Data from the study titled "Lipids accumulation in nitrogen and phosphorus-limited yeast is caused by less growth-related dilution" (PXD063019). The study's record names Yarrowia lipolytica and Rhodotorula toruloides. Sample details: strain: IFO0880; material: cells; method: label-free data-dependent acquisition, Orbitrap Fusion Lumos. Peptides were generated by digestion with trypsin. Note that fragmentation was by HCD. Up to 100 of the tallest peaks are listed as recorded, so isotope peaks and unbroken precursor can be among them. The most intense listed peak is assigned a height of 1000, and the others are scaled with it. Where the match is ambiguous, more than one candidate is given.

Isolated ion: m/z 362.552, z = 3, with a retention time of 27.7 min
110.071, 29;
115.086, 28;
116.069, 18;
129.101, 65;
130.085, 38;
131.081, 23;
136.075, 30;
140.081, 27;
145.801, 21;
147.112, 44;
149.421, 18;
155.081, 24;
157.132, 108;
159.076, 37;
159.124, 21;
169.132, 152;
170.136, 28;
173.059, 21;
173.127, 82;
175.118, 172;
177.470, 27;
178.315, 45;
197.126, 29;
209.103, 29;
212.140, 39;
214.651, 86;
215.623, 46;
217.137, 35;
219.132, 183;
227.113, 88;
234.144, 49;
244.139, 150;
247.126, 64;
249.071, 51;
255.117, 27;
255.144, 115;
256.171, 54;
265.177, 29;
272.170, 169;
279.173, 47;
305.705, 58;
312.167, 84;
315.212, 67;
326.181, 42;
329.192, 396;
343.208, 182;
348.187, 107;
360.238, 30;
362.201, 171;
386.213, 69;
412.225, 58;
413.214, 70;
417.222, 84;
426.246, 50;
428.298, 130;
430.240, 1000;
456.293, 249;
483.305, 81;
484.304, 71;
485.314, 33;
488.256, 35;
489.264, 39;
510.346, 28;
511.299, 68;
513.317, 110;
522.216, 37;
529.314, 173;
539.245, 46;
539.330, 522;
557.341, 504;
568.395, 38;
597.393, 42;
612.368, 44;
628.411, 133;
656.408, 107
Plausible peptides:
1) SRVITVTGPR, confident, 99%
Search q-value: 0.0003
Precursor neutral mass: 1084.634 Da
Fragment ions:
m/z 131.08: TG-CO internal
m/z 155.08: GP internal
m/z 159.08: TG internal
m/z 175.12: y1
m/z 215.62: y4(2+)
m/z 227.11: b2-NH3
m/z 244.14: b2
m/z 255.14: y2-NH3
m/z 272.17: y2
m/z 279.17: b5(2+)
m/z 312.17: y3-NH3
m/z 315.21: a3
m/z 326.18: b3-NH3
m/z 329.19: y3
m/z 343.21: b3
m/z 412.23: y4-H2O
m/z 413.21: y4-NH3
m/z 428.30: a4
m/z 430.24: y4
m/z 456.29: b4
m/z 511.30: y5-H2O
m/z 529.31: y5
m/z 539.33: b5-H2O
m/z 557.34: b5
m/z 628.41: a6
m/z 656.41: b6